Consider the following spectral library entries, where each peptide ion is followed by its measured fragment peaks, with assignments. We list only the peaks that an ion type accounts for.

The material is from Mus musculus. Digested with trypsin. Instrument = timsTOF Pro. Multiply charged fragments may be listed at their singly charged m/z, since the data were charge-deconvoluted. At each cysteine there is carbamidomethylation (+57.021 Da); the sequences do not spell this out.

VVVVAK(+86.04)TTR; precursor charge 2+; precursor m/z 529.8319
860.519 9999 [y7]
761.453 6445 [y6]
662.381 3772 [y5]
1058.657 1225 [precursor]
959.586 959 [y8]
591.349 860 [y4]
298.211 571 [b3]
397.284 474 [b4]
377.213 368 [y3]
682.443 313 [b6]
199.143 254 [b2]
468.318 123 [b5]
842.516 118 [y7-H2O]
286.177 112 [int. AK(+86.04)]
Assignment confidence: 90%

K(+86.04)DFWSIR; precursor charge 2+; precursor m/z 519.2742
1037.539 9999 [precursor]
708.379 4729 [y5]
823.408 4199 [y6]
477.234 1708 [b3]
561.315 1140 [y4]
635.316 577 [a4]
330.167 543 [b2]
663.308 337 [b4]
312.157 327 [b2-H2O]
375.236 233 [y3]
690.381 194 [y5-H2O]
805.394 153 [y6-H2O]
Assignment confidence: 90%